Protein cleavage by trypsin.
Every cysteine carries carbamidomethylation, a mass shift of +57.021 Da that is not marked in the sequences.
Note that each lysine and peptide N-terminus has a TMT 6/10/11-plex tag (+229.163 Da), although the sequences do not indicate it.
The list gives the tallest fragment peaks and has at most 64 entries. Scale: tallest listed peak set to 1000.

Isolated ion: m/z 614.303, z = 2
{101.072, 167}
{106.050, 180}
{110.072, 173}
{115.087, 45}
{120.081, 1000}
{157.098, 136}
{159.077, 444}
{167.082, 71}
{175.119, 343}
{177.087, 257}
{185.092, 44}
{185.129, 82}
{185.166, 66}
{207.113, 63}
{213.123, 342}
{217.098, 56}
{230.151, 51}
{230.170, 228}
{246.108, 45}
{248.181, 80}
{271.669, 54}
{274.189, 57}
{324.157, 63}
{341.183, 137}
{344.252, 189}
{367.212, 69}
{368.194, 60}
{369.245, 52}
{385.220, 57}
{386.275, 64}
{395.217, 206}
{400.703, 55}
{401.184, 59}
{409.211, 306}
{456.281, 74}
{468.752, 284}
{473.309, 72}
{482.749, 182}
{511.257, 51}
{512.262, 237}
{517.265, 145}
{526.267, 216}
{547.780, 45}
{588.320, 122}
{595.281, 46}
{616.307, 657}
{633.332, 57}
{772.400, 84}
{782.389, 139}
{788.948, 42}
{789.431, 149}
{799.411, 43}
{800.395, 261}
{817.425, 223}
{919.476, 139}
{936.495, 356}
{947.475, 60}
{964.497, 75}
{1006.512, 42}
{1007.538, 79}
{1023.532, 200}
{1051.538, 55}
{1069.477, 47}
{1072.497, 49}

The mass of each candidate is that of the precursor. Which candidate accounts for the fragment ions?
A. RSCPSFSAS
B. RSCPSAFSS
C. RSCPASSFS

The answer is RSCPSFSAS, option A. The matched b and y ions number 12 for A, 7 for B and 5 for C.

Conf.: 0.99
Fragment matches: 106.050: y1; 177.087: y2; 595.281: y6; 386.275: b1; 473.309: b2; 633.332: b3; 817.425: b5; 409.211: b5²⁺; 964.497: b6; 482.749: b6²⁺; 1051.538: b7; 526.267: b7²⁺; 159.077: y2-H2O; 246.108: y3-H2O; 456.281: b2-NH3; 616.307: b3-NH3; 799.411: b5-H2O; 800.395: b5-NH3; 400.703: b5-NH3²⁺; 947.475: b6-NH3; 517.265: b7-H2O²⁺; 789.431: a5; 936.495: a6; 1023.532: a7; 157.098: int. PS-CO; 167.082: int. PS-H2O; 185.092: int. PS; 120.081: imm F; 230.170: whole tag